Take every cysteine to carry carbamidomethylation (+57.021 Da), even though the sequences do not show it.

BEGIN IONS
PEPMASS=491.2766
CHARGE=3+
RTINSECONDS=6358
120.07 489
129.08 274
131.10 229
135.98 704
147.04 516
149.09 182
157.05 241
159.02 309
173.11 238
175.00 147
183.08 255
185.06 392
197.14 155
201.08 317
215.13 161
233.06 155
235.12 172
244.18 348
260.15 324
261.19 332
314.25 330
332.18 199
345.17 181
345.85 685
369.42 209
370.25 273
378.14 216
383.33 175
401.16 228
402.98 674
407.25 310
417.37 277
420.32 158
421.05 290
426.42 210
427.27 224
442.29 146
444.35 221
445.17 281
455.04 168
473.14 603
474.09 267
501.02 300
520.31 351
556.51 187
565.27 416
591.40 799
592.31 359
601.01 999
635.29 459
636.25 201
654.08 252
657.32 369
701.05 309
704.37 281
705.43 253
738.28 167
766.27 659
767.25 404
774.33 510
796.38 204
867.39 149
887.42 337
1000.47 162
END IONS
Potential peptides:
1. ASLAELISKEWPK | secure
Chemical formula: C68H110N16O20
Monoisotopic mass: 1470.8082 Da
Error: -0.2 ppm
Bond coverage: 9 of 12
Precursor neutral mass: 1470.808 Da
Identified fragments:
129.08: y1-H2O
131.10: a2
147.04: y1
244.18: y2
401.16: y10(3+)
444.35: y7(2+)
501.02: y8(2+)
565.27: y9(2+)
601.01: y10(2+)
657.32: y11(2+)
701.05: y12(2+)
774.33: y6
887.42: y7
1000.47: y8

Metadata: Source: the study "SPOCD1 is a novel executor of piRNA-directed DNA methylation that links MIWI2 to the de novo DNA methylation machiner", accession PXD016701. Source species: Mus musculus. Sample details: material: foetal testis; time: embryonic day 16.5; genotype: Spocd1 HA-tagged (Spocd1HA/+); treatment: benzonase; extract: anti-HA immunoprecipitation. The peptides come from proteins digested with trypsin. Note that the data were acquired on Orbitrap Fusion Lumos with HCD fragmentation. Fragment tolerance: 0.5 m/z.